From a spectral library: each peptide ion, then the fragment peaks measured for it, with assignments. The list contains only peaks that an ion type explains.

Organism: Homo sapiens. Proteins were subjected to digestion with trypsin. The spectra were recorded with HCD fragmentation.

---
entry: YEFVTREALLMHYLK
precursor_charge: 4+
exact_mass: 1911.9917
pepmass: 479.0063
mz: [136.076,265.118,691.360,560.320,687.883,804.445,423.260,737.416,293.113,432.170,301.130,147.113,540.969,545.252,269.107,260.197,280.663]
rel: [1000,463,324,258,250,214,185,177,155,119,106,102,89,77,69,63,63]
annotation: ["imm. Y","a2+","y5+","y4+","y11++","y6+","y3+","y12++","b2+","internal-MHY","internal-HY","y1+","y13+++","internal-LMHY","internal-MH","y2+","y4++"]
Posterior probability: 99%

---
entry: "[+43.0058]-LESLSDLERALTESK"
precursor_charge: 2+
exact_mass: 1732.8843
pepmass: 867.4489
mz: [858.938,1248.639,234.145,355.161,1500.766,129.102,1448.761,789.909,464.237,724.884,157.097,286.140,858.447,373.171,1046.583,804.457,789.405,1271.667,345.178,1362.727,468.246,1270.667,1161.610,933.501,1361.730,363.187,147.113,486.255,1483.726]
rel: [1000,695,596,497,409,347,305,289,288,281,270,260,236,232,217,200,198,186,186,186,175,168,168,167,165,159,145,84,83]
annotation: ["precursor-NH3++","y11+","y2+","b3-H2O+","b13+","a1+","y13+","y14++ isotope","y4+","y13++","b1+","b2+","precursor-H2O++","b3+","y9+","y7+","y14++","b11+ isotope","a3+","y12+ isotope","b4-H2O+","b11+","y10+","y8+","y12+","y3+","y1+","b4+","b13-NH3+"]
Posterior probability: 99%

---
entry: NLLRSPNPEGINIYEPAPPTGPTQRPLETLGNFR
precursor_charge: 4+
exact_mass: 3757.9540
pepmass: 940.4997
mz: [1025.049,627.672,1171.102,795.448,1089.570,709.892,1078.566,1191.651,932.491,539.787,200.140,1021.544,1305.692,892.478,228.135,653.350,1080.564,596.329,976.523,1284.667,1418.778,136.076,1710.881,1016.535,793.427,1227.642,1163.662,497.321,293.113,120.081,707.384,584.352,855.946,511.253,169.098,644.839,175.119,843.951]
rel: [1000,357,344,191,178,152,124,108,92,92,88,84,83,79,78,76,71,67,61,53,49,47,42,41,40,40,37,35,33,27,27,27,26,25,25,24,23,23]
annotation: ["y19++","y17+++","y21++","b7+","y20++","b13++","b10+","b11+","y8-NH3+","b10++","a2+","b9+","b12+","y16++","b2+","b12++","y20-H2O++","b11++","y18++","y23++","b13+","imm. Y","b15+","y19-NH3++","y14++","y22++","a11+","b4+","internal-YE","imm. F","y6+","b5+","b15++","internal-PEGIN","internal-PA","b12-NH3++","y1+","y15++"]
Posterior probability: 99%